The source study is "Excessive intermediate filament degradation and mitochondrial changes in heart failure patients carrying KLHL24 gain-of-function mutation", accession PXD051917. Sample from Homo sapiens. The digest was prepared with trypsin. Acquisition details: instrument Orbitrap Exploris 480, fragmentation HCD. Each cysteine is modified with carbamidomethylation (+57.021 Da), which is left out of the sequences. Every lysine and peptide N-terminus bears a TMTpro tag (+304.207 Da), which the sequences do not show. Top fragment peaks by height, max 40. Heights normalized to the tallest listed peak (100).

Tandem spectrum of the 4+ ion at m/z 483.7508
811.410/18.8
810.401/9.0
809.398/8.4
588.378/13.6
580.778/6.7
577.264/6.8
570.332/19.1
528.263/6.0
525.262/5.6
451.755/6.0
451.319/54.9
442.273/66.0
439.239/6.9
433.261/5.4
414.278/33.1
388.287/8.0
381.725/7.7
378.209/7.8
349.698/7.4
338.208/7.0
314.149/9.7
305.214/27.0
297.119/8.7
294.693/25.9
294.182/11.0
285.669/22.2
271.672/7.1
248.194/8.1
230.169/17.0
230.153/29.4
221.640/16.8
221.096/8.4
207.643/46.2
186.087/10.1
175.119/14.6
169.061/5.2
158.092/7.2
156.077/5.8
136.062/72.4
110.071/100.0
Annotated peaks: 451.319 y1, 588.378 y2, 294.693 y2²⁺, 338.208 y3²⁺, 381.725 y4²⁺, 439.239 y5²⁺, 525.262 y7²⁺, 442.273 b1, 221.640 b1²⁺, 570.332 b2, 285.669 b2²⁺, 349.698 b3²⁺, 378.209 b4²⁺, 528.263 b7²⁺, 580.778 y8-NH3²⁺, 577.264 b8-NH3²⁺, 414.278 a1, 158.092 internal QG-CO, 186.087 internal QG, 110.071 imm H, 305.214 intact tag
Proposed peptides:
- HQQGQGDDSSHK	99%
Theoretical neutral mass: 1930.9742 Da | Precursor error: -0.1 ppm | Explained intensity: 60% | Bond coverage: 10 of 11 | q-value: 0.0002 | Source protein: Dual specificity tyrosine-phosphorylation-regulated kinase 1A (DYRK1A, Q13627) | Protein's organism: Homo sapiens | Neutral mass: 1930.974 Da